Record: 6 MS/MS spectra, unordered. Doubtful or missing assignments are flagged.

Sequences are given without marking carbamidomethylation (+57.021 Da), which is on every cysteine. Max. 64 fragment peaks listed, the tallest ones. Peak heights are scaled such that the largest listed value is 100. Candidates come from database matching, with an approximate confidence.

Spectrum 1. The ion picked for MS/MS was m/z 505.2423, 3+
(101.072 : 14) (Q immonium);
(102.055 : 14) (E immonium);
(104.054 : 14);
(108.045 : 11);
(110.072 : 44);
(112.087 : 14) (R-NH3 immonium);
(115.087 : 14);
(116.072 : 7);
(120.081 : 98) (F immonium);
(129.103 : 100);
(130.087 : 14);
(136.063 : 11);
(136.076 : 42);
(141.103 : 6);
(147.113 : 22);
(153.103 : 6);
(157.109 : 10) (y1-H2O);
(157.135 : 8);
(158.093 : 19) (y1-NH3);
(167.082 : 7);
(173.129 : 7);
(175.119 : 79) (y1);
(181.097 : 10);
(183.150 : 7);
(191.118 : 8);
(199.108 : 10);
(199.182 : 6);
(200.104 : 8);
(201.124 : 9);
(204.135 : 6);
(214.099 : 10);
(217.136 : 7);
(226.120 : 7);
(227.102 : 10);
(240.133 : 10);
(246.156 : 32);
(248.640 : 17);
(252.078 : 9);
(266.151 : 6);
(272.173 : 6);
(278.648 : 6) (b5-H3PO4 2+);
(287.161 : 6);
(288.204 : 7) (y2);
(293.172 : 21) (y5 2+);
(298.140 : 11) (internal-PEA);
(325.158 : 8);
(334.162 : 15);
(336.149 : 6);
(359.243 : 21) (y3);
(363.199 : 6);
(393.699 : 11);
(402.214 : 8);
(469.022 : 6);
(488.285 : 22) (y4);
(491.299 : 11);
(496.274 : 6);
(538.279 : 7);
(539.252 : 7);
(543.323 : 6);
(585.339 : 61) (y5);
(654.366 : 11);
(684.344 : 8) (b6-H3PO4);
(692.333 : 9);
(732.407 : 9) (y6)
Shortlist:
1) KRDSS(ph)QFPEAIR | low, 50%
2) KRDS(ph)SQFPEAIR | low, 45%
Positional isomers that this scan does not fully resolve.
Protein: Cytokinesis inhibitor byr4 (NCU01584, V5IR46)
Protein positions: 140-151

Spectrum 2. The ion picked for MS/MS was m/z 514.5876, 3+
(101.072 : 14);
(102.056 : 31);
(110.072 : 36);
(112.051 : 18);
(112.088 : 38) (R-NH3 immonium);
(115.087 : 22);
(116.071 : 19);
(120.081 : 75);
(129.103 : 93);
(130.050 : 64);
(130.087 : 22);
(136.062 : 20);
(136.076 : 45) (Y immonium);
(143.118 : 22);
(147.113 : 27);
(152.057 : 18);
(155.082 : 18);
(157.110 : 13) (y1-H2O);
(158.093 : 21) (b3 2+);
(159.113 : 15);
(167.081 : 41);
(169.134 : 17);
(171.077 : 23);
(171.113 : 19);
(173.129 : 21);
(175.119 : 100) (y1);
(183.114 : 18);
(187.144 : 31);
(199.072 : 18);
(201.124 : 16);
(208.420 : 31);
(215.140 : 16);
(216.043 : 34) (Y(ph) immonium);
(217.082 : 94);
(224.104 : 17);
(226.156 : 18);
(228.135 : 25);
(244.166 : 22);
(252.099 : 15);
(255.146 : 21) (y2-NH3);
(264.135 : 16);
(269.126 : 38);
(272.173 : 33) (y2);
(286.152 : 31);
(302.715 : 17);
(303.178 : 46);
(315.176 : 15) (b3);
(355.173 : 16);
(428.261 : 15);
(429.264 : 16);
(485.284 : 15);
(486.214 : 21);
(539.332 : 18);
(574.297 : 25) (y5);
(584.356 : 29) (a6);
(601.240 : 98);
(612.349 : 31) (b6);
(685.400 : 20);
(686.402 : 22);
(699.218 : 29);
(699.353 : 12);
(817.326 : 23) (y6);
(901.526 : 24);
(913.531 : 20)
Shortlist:
1) ASRPTVLY(ph)SNTPR | very high, 99%
Mods: phosphorylation on Y8
Calculated monoisotopic mass: 1540.7399 Da
Share of listed intensity explained: 23%
Protein: DUF8035 domain-containing protein (NCU08334, Q7SGS8)
Protein positions: 201-213
Stretches of unproven order: A1-R3, P4-V6, S9-T11

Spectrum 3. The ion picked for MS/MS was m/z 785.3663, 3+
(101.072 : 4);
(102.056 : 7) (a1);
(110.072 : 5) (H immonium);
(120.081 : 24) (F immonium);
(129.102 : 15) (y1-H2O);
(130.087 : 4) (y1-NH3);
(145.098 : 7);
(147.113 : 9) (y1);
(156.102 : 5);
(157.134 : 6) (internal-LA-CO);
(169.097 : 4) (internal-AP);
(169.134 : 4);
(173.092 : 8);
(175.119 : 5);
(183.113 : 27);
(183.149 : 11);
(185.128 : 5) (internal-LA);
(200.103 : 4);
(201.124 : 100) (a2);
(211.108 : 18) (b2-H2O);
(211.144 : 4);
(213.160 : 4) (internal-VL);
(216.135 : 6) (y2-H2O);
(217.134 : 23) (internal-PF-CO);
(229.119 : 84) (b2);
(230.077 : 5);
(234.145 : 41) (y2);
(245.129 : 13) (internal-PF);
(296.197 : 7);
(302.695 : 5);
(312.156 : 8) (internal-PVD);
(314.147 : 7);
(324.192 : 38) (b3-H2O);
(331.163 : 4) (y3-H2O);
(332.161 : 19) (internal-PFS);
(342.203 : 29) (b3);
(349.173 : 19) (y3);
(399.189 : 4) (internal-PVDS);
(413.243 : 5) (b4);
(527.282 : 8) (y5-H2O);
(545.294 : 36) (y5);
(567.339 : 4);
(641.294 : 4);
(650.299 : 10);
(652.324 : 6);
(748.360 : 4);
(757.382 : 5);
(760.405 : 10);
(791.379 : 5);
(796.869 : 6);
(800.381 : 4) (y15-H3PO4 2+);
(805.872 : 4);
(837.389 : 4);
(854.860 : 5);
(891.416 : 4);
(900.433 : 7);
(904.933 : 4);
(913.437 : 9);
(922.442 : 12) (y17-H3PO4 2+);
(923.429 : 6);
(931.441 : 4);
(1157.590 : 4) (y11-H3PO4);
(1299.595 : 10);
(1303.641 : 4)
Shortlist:
1) EVLAPFSMSHTNGRTT(ph)PVDSK | low, 55%
2) EVLAPFSMSHTNGRT(ph)TPVDSK | very low, 15%
3) EVLAPFSMSHT(ph)NGRTTPVDSK | very low, 10%
4) EVLAPFS(ph)MSHTNGRTTPVDSK | very low, 10%
Positional isomers that this scan does not fully resolve.
Protein: Phosphatidylethanolamine N-methyltransferase (chol-1, Q7SAJ6)
Protein positions: 942-962

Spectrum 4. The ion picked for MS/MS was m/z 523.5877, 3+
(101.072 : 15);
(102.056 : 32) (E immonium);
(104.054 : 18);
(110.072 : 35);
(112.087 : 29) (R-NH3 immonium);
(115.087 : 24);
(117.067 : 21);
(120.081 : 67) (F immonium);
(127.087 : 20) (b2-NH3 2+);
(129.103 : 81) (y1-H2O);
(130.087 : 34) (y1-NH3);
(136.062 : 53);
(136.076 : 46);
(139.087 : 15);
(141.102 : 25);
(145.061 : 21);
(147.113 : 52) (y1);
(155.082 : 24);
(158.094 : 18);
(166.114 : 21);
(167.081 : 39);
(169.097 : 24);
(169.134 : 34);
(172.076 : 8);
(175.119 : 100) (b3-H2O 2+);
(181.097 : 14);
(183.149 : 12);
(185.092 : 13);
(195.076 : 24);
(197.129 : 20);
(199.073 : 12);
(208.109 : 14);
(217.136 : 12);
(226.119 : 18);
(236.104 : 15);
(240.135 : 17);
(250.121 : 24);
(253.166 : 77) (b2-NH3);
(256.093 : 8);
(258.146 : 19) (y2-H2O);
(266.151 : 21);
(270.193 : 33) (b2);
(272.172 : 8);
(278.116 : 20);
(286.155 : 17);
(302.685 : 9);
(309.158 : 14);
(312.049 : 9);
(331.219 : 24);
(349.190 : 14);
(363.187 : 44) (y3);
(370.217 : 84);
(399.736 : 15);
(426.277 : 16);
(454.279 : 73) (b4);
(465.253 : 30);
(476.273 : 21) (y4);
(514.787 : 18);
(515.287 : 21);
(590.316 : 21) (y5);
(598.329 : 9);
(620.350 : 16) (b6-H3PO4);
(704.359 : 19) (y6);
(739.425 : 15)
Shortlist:
1) LRPSPS(ph)FNNLSEK | high, 95%
Mods: phosphorylation on S6
Calculated monoisotopic mass: 1567.7396 Da
Share of listed intensity explained: 43%
Protein: SWI5-dependent HO expression protein 3 (NCU09127, Q7S2M1)
Protein positions: 100-112
Stretches of unproven order: L1-R2, P3-S4, P5-F7, S11-E12

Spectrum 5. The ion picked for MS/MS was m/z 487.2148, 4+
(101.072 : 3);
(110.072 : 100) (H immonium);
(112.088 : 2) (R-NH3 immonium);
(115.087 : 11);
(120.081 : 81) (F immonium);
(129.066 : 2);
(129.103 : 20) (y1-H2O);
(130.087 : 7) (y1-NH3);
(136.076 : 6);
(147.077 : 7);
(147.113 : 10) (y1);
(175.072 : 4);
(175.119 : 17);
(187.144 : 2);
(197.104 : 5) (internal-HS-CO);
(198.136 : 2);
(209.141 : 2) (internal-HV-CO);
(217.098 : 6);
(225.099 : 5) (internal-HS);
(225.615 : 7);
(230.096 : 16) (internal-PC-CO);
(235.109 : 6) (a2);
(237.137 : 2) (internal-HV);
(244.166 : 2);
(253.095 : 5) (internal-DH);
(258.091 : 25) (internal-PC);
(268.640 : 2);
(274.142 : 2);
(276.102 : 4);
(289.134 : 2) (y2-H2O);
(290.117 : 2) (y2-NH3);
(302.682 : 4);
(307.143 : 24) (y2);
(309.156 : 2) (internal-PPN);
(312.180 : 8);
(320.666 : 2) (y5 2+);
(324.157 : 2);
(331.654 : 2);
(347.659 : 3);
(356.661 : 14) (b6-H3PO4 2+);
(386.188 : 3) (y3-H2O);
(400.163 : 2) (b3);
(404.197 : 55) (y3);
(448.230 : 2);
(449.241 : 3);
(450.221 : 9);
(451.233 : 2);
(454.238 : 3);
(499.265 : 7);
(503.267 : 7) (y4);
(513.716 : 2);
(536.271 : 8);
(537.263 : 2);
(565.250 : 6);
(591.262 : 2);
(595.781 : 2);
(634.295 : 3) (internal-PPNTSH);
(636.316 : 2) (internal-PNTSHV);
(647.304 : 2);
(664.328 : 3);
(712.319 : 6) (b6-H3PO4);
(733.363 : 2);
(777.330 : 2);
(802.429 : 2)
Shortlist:
1) FDHSRS(ph)PPNTSHVPCK | moderate, 70%
2) FDHS(ph)RSPPNTSHVPCK | very low, 15%
3) something else | very low, 15%
Positional isomers that this scan does not fully resolve.

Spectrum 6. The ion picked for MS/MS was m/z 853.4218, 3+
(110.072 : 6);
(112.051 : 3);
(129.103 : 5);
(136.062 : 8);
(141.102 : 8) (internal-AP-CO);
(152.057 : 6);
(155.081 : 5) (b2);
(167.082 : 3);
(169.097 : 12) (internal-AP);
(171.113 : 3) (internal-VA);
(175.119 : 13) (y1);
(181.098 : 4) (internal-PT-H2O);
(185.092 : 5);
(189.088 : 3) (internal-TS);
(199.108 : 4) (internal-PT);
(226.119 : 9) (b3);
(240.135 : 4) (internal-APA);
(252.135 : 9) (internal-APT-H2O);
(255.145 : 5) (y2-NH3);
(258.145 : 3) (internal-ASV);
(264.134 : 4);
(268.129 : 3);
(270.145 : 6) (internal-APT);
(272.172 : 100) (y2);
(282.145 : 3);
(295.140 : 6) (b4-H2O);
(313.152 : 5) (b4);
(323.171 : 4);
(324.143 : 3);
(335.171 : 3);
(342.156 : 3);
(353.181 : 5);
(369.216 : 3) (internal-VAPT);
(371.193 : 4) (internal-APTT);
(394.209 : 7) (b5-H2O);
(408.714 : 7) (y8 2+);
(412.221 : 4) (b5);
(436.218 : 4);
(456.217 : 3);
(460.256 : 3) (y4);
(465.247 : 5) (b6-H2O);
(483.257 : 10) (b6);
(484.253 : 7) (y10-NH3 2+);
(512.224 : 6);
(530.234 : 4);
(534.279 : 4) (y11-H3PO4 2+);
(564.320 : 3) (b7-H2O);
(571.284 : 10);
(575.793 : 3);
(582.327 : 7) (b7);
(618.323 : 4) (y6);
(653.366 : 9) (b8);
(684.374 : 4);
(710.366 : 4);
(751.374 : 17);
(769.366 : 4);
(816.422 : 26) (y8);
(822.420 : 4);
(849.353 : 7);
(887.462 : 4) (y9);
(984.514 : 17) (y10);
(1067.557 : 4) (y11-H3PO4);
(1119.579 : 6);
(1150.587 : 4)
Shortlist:
1) PGASVAVAPTTAPATTT(ph)PAPTSASTPR | high, 90%
Mods: phosphorylation on T17
Calculated monoisotopic mass: 2557.2425 Da
Share of listed intensity explained: 69%
Protein: C2H2 finger domain-containing protein (NCU06503, U9W2T4)
Protein positions: 2-28
Stretches of unproven order: P1-G2, P9-T17, P20-T21, S22-A23, S24-T25

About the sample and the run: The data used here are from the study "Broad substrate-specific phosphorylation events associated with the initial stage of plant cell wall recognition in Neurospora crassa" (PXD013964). Source species: Neurospora crassa. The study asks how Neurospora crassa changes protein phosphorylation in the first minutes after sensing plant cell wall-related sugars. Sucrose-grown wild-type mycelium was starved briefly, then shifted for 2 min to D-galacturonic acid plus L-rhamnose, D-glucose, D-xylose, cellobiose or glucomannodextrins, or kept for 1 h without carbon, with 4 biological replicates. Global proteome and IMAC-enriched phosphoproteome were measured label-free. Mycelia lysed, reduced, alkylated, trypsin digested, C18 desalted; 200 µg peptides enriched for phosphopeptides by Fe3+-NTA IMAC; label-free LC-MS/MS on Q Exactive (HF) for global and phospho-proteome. Proteins were digested with trypsin.